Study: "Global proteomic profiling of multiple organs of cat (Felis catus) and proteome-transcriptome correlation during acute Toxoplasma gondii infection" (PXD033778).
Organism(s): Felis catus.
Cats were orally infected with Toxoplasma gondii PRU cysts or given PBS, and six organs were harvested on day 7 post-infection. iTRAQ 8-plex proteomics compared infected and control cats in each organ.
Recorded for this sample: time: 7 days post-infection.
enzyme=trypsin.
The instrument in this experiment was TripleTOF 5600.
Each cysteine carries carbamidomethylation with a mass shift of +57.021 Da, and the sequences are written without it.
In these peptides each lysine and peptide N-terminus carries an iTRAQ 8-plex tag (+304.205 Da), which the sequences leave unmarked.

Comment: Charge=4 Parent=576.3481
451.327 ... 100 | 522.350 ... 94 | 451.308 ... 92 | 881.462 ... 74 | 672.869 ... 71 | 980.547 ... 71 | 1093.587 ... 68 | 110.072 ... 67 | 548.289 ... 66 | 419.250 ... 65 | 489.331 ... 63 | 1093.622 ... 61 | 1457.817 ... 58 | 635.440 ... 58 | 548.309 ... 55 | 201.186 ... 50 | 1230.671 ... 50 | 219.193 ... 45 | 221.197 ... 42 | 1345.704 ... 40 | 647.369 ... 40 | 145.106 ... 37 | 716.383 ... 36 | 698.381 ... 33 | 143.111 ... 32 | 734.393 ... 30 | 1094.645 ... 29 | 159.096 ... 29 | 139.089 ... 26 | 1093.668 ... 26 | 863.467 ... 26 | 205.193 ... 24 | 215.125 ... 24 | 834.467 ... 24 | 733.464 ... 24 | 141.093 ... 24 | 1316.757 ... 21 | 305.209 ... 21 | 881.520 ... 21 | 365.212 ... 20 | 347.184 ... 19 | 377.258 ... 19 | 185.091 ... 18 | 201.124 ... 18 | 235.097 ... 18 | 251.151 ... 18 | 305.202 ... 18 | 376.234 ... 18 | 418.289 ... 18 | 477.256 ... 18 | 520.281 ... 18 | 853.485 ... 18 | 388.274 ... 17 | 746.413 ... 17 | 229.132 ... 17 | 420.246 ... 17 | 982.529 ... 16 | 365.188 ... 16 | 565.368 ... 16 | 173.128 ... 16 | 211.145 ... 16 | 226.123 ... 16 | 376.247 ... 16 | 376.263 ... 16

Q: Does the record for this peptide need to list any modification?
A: None to report.

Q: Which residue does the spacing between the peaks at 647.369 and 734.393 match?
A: It works out to 87.024, which fits serine (S) (residue mass 87.032).

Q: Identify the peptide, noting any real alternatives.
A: NEVSFVIHNLPIIAK
Probability correct: 0.99

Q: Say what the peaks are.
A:
ion	m/z
imm. H	110.072
LP internal	211.145
IH internal	251.151
cleaved tag	305.209
b1	419.250
y1	451.327
y2	522.350
b2	548.289
y3	635.440
b3	647.369
b9^2	672.869
b4-18	716.383
b4	734.393
b12^2	834.467
b5-18	863.467
b5	881.462
b6	980.547
b7	1093.622
b8	1230.671
b10	1457.817

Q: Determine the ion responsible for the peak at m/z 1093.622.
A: The ion b7 gives the peak at m/z 1093.622; it corresponds to the first 7 residues (NEVSFVI), charge 1+.

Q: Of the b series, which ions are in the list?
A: b1, b2, b3, b4, b5, b6, b7, b8, b9, b10 and b12.